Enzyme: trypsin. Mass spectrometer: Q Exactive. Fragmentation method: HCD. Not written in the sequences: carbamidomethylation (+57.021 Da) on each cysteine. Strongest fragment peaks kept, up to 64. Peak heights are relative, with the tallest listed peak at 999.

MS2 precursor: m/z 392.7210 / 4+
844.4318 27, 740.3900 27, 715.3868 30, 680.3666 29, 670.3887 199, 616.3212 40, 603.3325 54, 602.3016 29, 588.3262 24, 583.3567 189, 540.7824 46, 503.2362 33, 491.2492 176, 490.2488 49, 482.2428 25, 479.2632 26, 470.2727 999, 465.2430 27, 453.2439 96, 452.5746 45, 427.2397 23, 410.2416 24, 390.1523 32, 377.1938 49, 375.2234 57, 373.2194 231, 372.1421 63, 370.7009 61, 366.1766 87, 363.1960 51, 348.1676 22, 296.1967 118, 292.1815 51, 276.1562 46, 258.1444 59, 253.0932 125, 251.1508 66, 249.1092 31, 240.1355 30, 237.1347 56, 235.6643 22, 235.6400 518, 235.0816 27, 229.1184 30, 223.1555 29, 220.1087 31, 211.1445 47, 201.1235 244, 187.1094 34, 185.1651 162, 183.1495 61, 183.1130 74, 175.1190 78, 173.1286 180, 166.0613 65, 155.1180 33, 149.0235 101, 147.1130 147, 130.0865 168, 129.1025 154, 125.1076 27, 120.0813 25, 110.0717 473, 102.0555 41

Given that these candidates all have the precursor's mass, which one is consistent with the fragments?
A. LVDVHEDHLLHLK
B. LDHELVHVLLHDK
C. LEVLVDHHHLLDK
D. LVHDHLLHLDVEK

D

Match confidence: very strong, 99%
Peaks accounted for:
147.11  y1
276.16  y2
375.22  y3
490.25  y4
603.33  y5
740.39  y6
370.70  y6++
427.24  y7++
452.57  y11+++
465.24  b4
602.30  b5
715.39  b6
129.10  y1-H2O
130.09  y1-NH3
258.14  y2-H2O
588.33  b10-H2O++
185.17  a2
366.18  internal DHL
390.15  internal HDH
479.26  internal DHLL
503.24  internal HDHL
102.06  imm(E)
110.07  imm(H)
Looks chimeric with: LSLPPTR (2+, m/z 392.24): y1 175.12, b2 201.12, y3 373.22, y4 470.27, y5 583.36, y6 670.39